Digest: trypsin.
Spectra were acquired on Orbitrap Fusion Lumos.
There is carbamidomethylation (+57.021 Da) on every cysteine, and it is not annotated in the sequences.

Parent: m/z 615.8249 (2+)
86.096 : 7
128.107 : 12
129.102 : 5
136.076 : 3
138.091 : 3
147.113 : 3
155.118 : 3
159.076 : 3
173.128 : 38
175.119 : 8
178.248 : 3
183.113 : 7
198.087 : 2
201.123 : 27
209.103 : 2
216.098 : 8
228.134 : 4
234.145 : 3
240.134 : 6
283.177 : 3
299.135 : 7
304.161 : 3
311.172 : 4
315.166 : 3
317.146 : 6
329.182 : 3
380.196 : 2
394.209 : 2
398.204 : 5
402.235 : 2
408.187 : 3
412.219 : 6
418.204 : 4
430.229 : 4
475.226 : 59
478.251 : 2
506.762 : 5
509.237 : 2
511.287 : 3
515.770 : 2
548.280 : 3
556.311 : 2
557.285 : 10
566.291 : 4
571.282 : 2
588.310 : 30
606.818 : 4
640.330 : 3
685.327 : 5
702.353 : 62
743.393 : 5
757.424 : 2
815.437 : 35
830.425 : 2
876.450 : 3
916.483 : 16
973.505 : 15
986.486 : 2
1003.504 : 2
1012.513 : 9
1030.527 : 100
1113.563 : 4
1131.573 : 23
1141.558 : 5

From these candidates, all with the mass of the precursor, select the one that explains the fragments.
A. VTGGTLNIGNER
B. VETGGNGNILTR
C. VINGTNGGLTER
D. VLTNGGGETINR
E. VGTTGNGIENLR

Choose A, VTGGTLNIGNER.

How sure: very strong, 99%
Interpreted peaks:
86.096 → immonium L/I
159.076 → int(TG)
173.128 → a2
175.119 → y1
183.113 → b2-H2O
198.087 → int(TGG-H2O)
201.123 → b2
216.098 → int(TGG)
228.134 → int(LN)
240.134 → b3-H2O
304.161 → y2
311.172 → int(TLN-H2O)
315.166 → b4
317.146 → int(TGGT)
329.182 → int(TLN)
398.204 → b5-H2O
418.204 → y3
475.226 → y4
478.251 → y9-H2O++
506.762 → y10-H2O++
511.287 → b6-H2O
515.770 → y10++
557.285 → y11-H2O++
566.291 → y11++
571.282 → y5-NH3
588.310 → y5
606.818 → precursor-H2O++
685.327 → y6-NH3
702.353 → y6
815.437 → y7
916.483 → y8
973.505 → y9
1012.513 → y10-H2O
1030.527 → y10
1113.563 → y11-H2O
1131.573 → y11